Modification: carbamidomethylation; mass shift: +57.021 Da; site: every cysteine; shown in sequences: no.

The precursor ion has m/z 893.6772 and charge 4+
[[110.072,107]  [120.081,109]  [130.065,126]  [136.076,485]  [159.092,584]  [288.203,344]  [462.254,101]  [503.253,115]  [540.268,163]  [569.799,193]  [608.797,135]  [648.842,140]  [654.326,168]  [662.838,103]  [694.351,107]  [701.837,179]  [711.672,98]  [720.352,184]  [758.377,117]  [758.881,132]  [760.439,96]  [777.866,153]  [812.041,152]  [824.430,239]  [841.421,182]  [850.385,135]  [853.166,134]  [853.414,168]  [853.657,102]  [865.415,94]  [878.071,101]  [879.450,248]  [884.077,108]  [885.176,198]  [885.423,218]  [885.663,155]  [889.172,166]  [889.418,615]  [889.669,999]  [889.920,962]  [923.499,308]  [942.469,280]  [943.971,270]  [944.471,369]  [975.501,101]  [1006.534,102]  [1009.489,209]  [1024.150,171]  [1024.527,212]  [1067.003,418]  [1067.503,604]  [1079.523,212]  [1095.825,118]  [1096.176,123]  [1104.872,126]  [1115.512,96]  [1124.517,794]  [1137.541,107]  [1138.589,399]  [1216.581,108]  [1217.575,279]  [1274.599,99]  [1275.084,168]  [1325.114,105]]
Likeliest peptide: KYPIEHGIVTNWDDMEKIWHHTFYNELR (fairly confident, 90%)
Modifications: none
Molecular formula: C165H235N43O45S
Calculated monoisotopic mass: 3570.7143 Da
Mass error: -9.7 ppm
Explained intensity: 29%
Marked peaks:
y2 +LR: 288.20
y5 +YNE: 694.35
y6 +F: 841.42
y7 +T: 942.47
y8 +H: 1079.52
y8++: 540.27
y9 +H: 1216.58
y9++: 608.80
y10++ +W: 701.84
y11++ +I: 758.38
y16++: 1067.50
y18+++ +NW: 812.04
y24+++: 1024.15
internal YPIE: 503.25
H immonium: 110.07
F immonium: 120.08
Y immonium: 136.08
W immonium: 159.09
y11++ 13C: 758.88

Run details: This sample is of Homo sapiens origin. Sample conditions: extract: K-GG peptide immunoprecipitation; treatment: none. Fragmentation method: HCD.